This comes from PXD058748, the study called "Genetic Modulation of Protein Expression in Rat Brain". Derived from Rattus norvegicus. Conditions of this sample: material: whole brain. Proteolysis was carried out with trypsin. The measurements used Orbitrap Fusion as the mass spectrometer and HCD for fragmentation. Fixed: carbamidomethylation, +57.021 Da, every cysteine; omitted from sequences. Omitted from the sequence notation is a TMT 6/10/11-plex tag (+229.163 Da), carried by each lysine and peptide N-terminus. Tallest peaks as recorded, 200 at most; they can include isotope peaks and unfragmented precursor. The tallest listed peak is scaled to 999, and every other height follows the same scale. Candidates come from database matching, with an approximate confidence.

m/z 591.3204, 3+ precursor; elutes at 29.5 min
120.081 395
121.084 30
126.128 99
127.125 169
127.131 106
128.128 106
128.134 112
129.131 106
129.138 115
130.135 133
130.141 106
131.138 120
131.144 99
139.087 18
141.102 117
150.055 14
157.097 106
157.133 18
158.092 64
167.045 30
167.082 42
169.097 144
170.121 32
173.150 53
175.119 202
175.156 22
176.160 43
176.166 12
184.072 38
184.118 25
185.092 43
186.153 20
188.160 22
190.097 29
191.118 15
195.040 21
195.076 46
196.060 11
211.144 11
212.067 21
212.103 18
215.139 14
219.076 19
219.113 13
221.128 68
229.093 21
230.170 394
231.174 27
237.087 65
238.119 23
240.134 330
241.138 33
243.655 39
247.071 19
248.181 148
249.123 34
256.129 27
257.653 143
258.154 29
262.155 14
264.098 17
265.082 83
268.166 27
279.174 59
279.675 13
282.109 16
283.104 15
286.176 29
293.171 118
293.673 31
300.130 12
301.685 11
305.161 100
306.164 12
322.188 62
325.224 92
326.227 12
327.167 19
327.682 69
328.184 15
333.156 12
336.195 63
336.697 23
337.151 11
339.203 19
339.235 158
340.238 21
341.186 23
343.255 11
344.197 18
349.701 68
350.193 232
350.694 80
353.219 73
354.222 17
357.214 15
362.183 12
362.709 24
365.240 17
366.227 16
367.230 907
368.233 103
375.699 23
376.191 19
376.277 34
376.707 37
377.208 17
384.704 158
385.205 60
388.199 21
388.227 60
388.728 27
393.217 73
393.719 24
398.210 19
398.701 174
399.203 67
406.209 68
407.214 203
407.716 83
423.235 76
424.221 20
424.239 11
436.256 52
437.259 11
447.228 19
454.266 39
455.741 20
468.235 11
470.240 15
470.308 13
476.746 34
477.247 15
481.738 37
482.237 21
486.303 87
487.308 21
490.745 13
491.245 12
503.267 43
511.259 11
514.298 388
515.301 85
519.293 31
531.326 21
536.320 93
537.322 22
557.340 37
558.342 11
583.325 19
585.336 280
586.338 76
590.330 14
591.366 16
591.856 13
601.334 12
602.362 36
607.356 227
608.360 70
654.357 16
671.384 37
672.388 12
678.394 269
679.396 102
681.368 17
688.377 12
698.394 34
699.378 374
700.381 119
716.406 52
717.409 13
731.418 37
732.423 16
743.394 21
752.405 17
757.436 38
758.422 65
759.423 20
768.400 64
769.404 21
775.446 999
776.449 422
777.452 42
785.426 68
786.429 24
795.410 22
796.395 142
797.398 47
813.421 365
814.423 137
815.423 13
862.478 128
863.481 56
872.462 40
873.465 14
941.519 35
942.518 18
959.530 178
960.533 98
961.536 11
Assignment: HFANNPSPAALTFR (confidence 0.99)
Modified residues: only the fixed ones | Molecular formula: C78[13C]4H123N22[15N]O21 | Explained intensity: 82% | Bonds covered: 13 of 13 | Observed mass: 1770.939 Da | Residues the ladder does not order: none
Fragment annotation:
120.081 → imm F
121.084 → imm F iso1
126.128 → tag reporter
127.125 → tag reporter
127.131 → tag reporter
128.128 → tag reporter
128.134 → tag reporter
129.131 → tag reporter
129.138 → tag reporter
130.135 → tag reporter
130.141 → tag reporter
131.138 → tag reporter
131.144 → tag reporter
141.102 → int. PA-CO
157.097 → int. PS-CO
158.092 → y_1-NH3+
167.082 → int. PS-H2O
169.097 → int. PA
175.119 → y_1+
184.118 → b_1++
185.092 → int. PS
191.118 → int. FA-CO
212.103 → int. NP
215.139 → int. LT
219.113 → int. FA
221.128 → int. TF-CO
229.093 → int. NN
230.170 → tag ion
231.174 → tag ion iso1
238.119 → int. SPA-H2O
240.134 → int. PAA
241.138 → int. PAA iso1
249.123 → int. TF
256.129 → int. SPA
257.653 → b_2++
258.154 → b_2++ iso1
268.166 → int. ALT-H2O
286.176 → int. ALT
293.171 → b_3++
293.673 → b_3++ iso1
300.130 → int. ANN
305.161 → y_2-NH3+
306.164 → y_2-NH3+ iso1
322.188 → y_2+
327.167 → int. SPAA
333.156 → int. FAN
339.235 → a_1+
340.238 → a_1+ iso1
341.186 → b_4-H2O++
350.193 → b_4++
350.694 → b_4++ iso1
353.219 → int. PAAL
354.222 → int. PAAL iso1
357.214 → int. AALT
367.230 → b_1+
368.233 → b_1+ iso1
388.227 → y_7++
388.728 → y_7++ iso1
398.210 → b_5-H2O++
398.701 → b_5-NH3++
399.203 → b_5-NH3++ iso1
406.209 → y_3-NH3+
407.214 → b_5++
407.716 → b_5++ iso1
423.235 → y_3+
424.221 → int. PSPAA
424.239 → y_3+ iso1
447.228 → b_6-NH3++
454.266 → int. PAALT
455.741 → b_6++
486.303 → a_2+
487.308 → a_2+ iso1
490.745 → b_7-NH3++
491.245 → b_7-NH3++ iso1
514.298 → b_2+
515.301 → b_2+ iso1
519.293 → y_4-NH3+
536.320 → y_4+
537.322 → y_4+ iso1
557.340 → a_3+
558.342 → a_3+ iso1
585.336 → b_3+
586.338 → b_3+ iso1
601.334 → int. PAALTF
607.356 → y_5+
608.360 → y_5+ iso1
671.384 → a_4+
672.388 → a_4+ iso1
678.394 → y_6+
679.396 → y_6+ iso1
681.368 → b_4-H2O+
699.378 → b_4+
700.381 → b_4+ iso1
757.436 → y_7-H2O+
758.422 → y_7-NH3+
759.423 → y_7-NH3+ iso1
775.446 → y_7+
776.449 → y_7+ iso1
777.452 → y_7+ iso2
785.426 → a_5+
786.429 → a_5+ iso1
795.410 → b_5-H2O+
796.395 → b_5-NH3+
797.398 → b_5-NH3+ iso1
813.421 → b_5+
814.423 → b_5+ iso1
815.423 → b_5+ iso2
862.478 → y_8+
863.481 → y_8+ iso1
941.519 → y_9-H2O+
942.518 → y_9-H2O+ iso1
959.530 → y_9+
960.533 → y_9+ iso1
961.536 → y_9+ iso2